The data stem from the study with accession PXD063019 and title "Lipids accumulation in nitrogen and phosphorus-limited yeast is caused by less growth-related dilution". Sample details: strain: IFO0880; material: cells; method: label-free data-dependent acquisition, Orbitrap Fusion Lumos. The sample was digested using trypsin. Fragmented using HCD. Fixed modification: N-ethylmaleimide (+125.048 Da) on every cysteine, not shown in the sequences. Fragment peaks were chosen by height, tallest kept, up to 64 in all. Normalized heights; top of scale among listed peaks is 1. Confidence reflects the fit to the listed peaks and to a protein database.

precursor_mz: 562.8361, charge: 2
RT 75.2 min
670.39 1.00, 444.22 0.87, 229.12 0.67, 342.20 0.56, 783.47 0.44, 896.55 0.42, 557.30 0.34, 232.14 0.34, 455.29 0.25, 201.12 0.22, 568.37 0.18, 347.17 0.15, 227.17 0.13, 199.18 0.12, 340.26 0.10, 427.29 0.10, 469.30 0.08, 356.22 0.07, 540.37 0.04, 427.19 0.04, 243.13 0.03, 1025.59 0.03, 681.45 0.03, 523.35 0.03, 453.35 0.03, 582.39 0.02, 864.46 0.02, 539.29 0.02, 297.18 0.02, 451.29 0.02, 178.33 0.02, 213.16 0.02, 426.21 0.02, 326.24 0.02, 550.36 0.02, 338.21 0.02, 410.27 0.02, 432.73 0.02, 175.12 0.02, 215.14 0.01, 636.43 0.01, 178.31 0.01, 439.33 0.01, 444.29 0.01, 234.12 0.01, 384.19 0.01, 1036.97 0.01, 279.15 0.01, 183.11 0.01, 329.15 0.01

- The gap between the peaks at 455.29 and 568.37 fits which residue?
  Peak-to-peak difference 113.08; matches leucine or isoleucine (L/I), residue mass 113.08.

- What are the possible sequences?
  VELILIPDGR
Certainty: 99%

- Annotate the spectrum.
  {"175.12": "y1+", "232.14": "y2+", "347.17": "y3+", "444.22": "y4+", "557.30": "y5+", "279.15": "y5++", "670.39": "y6+", "783.47": "y7+", "896.55": "y8+", "1025.59": "y9+", "229.12": "b2+", "342.20": "b3+", "455.29": "b4+", "568.37": "b5+", "681.45": "b6+", "329.15": "y3-H2O+", "426.21": "y4-H2O+", "427.19": "y4-NH3+", "539.29": "y5-H2O+", "201.12": "a2+", "427.29": "a4+", "540.37": "a5+", "199.18": "internal LI-CO", "215.14": "internal EL-CO", "227.17": "internal LI", "243.13": "internal EL", "338.21": "internal ELI-H2O", "340.26": "internal LIL", "356.22": "internal ELI", "453.35": "internal LILI", "469.30": "internal ELIL"}